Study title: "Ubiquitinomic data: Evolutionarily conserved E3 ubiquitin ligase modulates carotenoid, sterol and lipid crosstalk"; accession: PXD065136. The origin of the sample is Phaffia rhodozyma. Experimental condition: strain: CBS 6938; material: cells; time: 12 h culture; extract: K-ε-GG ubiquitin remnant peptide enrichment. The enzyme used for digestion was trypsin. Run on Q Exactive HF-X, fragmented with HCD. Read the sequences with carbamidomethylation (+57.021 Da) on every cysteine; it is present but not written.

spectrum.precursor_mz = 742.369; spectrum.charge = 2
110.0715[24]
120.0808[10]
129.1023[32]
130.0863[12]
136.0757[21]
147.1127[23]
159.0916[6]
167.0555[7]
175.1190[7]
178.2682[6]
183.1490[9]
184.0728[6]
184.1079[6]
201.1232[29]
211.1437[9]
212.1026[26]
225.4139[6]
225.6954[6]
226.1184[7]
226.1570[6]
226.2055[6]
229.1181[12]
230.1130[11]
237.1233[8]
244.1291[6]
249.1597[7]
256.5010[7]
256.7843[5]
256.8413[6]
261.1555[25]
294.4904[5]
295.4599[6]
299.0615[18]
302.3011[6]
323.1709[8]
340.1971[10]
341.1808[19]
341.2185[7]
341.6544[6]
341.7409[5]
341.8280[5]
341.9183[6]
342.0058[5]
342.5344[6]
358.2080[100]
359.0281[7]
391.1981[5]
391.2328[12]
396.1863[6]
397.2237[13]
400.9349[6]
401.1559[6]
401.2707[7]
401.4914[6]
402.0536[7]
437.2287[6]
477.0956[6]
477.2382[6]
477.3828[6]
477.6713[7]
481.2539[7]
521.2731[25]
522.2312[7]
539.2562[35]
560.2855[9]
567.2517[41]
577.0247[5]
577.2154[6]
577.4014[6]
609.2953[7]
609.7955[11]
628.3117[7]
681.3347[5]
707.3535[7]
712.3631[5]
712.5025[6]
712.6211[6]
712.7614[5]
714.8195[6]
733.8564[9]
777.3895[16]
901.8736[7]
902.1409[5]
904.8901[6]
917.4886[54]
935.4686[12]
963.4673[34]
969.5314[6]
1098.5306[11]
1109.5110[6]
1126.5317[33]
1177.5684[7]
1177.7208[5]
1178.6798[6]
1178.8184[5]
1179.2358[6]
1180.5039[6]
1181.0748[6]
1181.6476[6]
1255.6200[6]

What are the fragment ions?
y1 +K 147.1127, y2 +N 261.1555, y3 +P 358.2080, y4 +Y 521.2731, y5 +W 707.3535, y7 +PL 917.4886, y10 +SNH 1255.6200, y10++ 628.3117, b2 +DL 229.1181, b5 +SNH 567.2517, b7 +PL 777.3895, b8 +W 963.4673, b9 +Y 1126.5317, y1-H2O 129.1023, y1-NH3 130.0863, y2-NH3 244.1291, y3-H2O 340.1971, y3-NH3 341.1808, b9-NH3 1109.5110, a2 201.1232, a5 539.2562, a8 935.4686, a9 1098.5306, parent-NH3++ 733.8564, internal-PL-CO 183.1490, internal-PN-CO 184.1079, internal-PL 211.1437, internal-PN 212.1026, internal-PLW 397.2237, internal-PLWY 560.2855, imm. H 110.0715, imm. Y 136.0757, imm. W 159.0916

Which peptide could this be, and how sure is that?
DLSNHPLWYPNK (prob. 99%)

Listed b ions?
b2, b5, b7, b8 and b9.

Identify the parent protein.
Uncharacterized protein (A0A0F7SQ99), residues 79 to 90.

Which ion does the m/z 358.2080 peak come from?
m/z 358.2080 represents y3, namely the last 3 residues (PNK), charge 1+.